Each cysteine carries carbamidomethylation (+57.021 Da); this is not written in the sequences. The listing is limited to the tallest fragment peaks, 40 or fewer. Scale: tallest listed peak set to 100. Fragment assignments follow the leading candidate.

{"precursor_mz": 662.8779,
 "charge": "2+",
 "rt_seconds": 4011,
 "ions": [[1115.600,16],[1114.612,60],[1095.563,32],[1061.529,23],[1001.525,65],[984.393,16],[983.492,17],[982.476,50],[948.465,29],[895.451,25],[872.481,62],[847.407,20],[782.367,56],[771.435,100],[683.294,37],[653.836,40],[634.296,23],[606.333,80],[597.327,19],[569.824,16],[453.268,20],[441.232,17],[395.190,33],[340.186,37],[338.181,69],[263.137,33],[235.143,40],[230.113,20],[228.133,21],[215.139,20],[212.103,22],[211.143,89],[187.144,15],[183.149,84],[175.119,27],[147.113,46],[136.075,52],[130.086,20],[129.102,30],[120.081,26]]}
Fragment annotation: 129.102 [y1-H2O], 130.086 [y1-NH3], 147.113 [y1], 183.149 [a2], 211.143 [b2], 212.103 [PN internal], 340.186 [PLE internal], 441.232 [PLET internal], 453.268 [b4], 597.327 [y12-H2O^2], 606.333 [y12^2], 771.435 [y8], 872.481 [y9], 1001.525 [y10], 1114.612 [y11]
What it could be:
#1 LPLETPNGSGVIK | 0.99
Modified residues: none
Molecular formula: C59H101N15O19
Precursor error: +1.1 ppm
Share of listed intensity explained: 50%
Backbone bonds with an ion: 6 of 12
Neutral mass: 1323.741 Da
Order not shown by the fragments: P6-I12
Probably mixed in: QTLSLVETDYR (2+, m/z 662.84): 175.119 [y1], 230.113 [b2], 338.181 [y2], 683.294 [y5], 782.367 [y6], 895.451 [y7], 982.476 [y8], 1095.563 [y9]

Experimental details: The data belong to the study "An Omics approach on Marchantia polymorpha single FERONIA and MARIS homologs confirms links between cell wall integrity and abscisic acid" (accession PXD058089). This one is from Marchantia polymorpha. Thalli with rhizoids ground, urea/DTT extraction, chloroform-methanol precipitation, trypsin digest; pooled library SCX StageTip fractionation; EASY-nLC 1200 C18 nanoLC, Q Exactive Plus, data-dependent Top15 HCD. Sample conditions: run type: fraction series; material: thallus with rhizoids; pooled conditions: Tak-1, Tak-2, Mpfer-1, Mpmri-1; extract: strong cation exchange fractionation; fraction: SCX fraction 6. Peptides were produced with trypsin as the protease. Which instrument and fragmentation? Q Exactive Plus and HCD.